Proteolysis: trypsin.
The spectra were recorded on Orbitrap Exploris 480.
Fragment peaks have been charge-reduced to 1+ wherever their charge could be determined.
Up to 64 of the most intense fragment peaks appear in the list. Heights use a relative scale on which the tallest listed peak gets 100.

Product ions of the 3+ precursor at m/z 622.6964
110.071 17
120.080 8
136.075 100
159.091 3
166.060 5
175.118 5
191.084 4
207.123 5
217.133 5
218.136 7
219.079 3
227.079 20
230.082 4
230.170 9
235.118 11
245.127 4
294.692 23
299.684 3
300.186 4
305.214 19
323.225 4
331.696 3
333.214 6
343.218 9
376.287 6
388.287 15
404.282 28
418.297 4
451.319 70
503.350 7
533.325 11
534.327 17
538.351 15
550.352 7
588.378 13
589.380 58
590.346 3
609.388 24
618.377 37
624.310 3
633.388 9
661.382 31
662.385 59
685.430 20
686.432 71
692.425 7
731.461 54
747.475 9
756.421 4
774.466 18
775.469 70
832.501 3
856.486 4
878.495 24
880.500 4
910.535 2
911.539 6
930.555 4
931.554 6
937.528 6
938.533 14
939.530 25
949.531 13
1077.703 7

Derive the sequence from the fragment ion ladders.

For precursor m/z 622.6964 and charge 3+: neutral mass 1865.067 Da.

Here is the y series, read from the C-terminus and starting from water plus a proton (19.018):
y1 451.319: +432.301 = K(+304.21)
y2 588.378: +137.059 = H
y3 685.430: +97.052 = P
y4 832.501: +147.071 = F
Mass difference, last y ion to MH+: 1033.57 = a gap, left open

b series read N-terminus first; origin at a proton (1.007):
b1 404.282: +403.275 = V with the terminal +304.21
b2 533.325: +129.043 = E
b3 661.382: +128.057 = Q
b4 774.466: +113.084 = L/I
b5 937.528: +163.062 = Y

The complement of y 832.501 lies 97.05 from b 937.528: P

The match is [+304.2071]-VEQLYPFPHK[+304.2071] (calculated mass 1865.070 Da). Caveat: nothing in these steps tells L from I.

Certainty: 0.99
Interpreted peaks: imm Y 136.08, y1 451.32, b3 661.38, b1 404.28, y2++ 294.69, y3 685.43, intact tag 305.21, b4 774.47, imm H 110.07, y2 588.38, b2 533.33, y3++ 343.22, a3 633.39, imm F 120.08, a1 376.29, b5 937.53, y4 832.50